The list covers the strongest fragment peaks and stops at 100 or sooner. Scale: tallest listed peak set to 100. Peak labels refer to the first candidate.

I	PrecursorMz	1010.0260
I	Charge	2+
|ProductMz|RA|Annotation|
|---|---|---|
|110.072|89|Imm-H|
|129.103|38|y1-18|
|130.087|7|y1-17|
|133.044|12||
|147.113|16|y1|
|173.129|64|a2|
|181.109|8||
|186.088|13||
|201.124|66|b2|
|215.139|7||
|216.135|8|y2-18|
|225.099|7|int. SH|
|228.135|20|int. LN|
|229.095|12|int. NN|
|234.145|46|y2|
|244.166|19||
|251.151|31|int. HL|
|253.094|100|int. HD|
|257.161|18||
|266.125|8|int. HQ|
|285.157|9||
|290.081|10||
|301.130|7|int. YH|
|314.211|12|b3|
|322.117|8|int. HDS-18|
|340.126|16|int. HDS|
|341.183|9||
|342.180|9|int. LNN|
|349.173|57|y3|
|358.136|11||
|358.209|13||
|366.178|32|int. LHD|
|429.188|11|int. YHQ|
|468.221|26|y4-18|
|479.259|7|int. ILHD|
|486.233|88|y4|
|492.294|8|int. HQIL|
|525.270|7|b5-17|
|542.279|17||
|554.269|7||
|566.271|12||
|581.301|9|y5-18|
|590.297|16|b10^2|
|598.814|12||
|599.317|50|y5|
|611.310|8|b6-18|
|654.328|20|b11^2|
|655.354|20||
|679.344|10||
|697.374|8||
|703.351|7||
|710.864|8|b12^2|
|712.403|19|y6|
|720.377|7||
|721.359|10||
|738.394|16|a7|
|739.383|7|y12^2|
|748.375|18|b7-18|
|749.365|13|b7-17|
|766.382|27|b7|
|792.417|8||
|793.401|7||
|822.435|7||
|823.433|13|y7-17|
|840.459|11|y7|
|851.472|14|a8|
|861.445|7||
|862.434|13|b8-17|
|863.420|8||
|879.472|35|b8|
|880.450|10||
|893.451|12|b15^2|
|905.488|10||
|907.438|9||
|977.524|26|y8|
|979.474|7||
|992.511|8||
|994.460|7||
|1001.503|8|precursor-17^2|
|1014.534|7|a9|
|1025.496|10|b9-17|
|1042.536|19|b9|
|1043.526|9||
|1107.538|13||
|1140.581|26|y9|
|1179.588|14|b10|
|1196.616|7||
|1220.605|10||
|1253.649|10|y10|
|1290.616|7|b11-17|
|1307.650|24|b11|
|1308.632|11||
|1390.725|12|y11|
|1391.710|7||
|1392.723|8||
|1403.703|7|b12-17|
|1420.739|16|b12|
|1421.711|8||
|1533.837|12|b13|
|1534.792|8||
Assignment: SLLNNSHLYHQILHDSK
Match probability: 0.99
Modifications: none
Chemical formula: C89H139N27O27
Precursor mass error: +2.0 ppm
Intensity explained: 76%
Bonds covered: 14 of 16
From protein: Dihydrolipoyl dehydrogenase (NCU02407, Q7S477)
Residues: 88-104
Observed mass: 2018.037 Da
Residues whose order the peaks leave open: S1-L2

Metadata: The sample comes from Neurospora crassa. Sample conditions: strain: FGSC 2489; genotype: wild type; medium: Vogel's salts, pre-grown on 2% sucrose; treatment: cellobiose; dose: 0.5%; time: 2 minute. The protease here was trypsin. The instrument in this experiment was Q Exactive.